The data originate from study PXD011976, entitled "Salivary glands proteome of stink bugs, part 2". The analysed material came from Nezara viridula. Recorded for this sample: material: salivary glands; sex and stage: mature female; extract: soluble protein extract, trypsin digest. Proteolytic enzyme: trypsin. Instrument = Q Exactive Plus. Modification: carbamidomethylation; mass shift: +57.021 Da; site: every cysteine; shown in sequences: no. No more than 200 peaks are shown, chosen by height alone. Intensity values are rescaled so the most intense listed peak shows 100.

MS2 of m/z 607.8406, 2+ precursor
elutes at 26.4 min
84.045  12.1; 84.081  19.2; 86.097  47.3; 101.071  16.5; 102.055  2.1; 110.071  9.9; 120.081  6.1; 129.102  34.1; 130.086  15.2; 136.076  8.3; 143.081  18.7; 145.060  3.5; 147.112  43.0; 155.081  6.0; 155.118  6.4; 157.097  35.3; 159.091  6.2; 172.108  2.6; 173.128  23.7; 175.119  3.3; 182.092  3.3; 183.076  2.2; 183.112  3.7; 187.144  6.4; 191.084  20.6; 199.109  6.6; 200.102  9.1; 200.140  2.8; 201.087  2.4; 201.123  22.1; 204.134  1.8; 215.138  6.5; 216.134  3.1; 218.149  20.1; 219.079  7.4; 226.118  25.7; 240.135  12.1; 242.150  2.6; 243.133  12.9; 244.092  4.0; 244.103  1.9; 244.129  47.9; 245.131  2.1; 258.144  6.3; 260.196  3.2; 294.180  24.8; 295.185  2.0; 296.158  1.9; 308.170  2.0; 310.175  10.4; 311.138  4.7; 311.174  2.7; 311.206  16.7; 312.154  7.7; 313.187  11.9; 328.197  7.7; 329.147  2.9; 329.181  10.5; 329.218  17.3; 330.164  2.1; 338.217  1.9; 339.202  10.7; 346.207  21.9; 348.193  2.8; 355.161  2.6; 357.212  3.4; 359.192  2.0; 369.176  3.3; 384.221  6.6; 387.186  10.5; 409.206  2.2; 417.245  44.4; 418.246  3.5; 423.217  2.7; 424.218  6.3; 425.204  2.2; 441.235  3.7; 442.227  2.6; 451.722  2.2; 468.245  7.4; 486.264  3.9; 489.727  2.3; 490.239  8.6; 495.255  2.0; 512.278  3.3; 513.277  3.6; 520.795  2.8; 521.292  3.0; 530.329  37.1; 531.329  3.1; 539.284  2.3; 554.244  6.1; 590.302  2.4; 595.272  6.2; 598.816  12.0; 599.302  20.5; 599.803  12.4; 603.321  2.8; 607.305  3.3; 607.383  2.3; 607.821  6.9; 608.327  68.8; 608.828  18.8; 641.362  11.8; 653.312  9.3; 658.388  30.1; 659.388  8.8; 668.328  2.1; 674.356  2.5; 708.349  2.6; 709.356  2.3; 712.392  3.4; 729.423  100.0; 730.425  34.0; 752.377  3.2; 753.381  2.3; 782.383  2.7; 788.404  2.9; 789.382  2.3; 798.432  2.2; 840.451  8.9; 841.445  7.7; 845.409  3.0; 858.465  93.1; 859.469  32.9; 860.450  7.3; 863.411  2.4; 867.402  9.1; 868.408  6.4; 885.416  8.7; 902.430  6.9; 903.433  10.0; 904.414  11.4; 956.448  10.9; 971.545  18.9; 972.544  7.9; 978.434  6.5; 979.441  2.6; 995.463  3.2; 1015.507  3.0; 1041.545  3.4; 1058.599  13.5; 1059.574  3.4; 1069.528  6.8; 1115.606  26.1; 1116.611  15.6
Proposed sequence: VGSLEAQLAQAK
Confidence in the match: 99%
PTMs: none
Formula: C52H91N15O18
Monoisotopic mass: 1213.6667 Da
Intensity explained: 63%
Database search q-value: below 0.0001
Protein: Tropomyosin (NEZAVI_LOCUS12627, A0A9P0MTQ3)
Location: 141-152
Protein's organism: Nezara viridula
Order not fixed by the main ion series: none
Fragment assignments: 84.045 Imm-E-H2O, 84.081 Imm-K-NH3, 86.097 Imm-L/I, 101.071 Imm-Q, 102.055 Imm-E, 129.102 a2, 130.086 y1-NH3, 145.060 internal GS, 147.112 y1, 157.097 b2, 172.108 internal AQ-CO, 183.076 internal EA-H2O, 200.102 internal AQ, 200.140 y2-H2O, 201.087 internal EA, 201.123 y2-NH3, 215.138 internal LE-CO, 216.134 a3, 218.149 y2, 226.118 b3-H2O, 240.135 internal GSL-H2O, 242.150 internal QL, 243.133 internal LE, 244.129 b3, 245.131 b3 isotope, 258.144 internal GSL, 312.154 internal SLE-H2O, 313.187 internal AQL, 328.197 y3-H2O, 329.147 internal EAQ, 329.181 y3-NH3, 329.218 a4, 330.164 internal SLE, 339.202 b4-H2O, 346.207 y3, 357.212 b4, 384.221 internal AQLA, 387.186 internal GSLE, 417.245 y4, 418.246 y4 isotope, 442.227 internal LEAQ, 468.245 b5-H2O, 530.329 y5, 531.329 y5 isotope, 539.284 b6-H2O, 641.362 y6-NH3, 658.388 y6, 659.388 y6 isotope, 668.328 b7-NH3, 712.392 y7-NH3, 729.423 y7, 730.425 y7 isotope, 798.432 b8, 840.451 y8-H2O, 858.465 y8, 859.469 y8 isotope, 971.545 y9, 972.544 y9 isotope, 1041.545 y10-NH3, 1115.606 y11, 1116.611 y11 isotope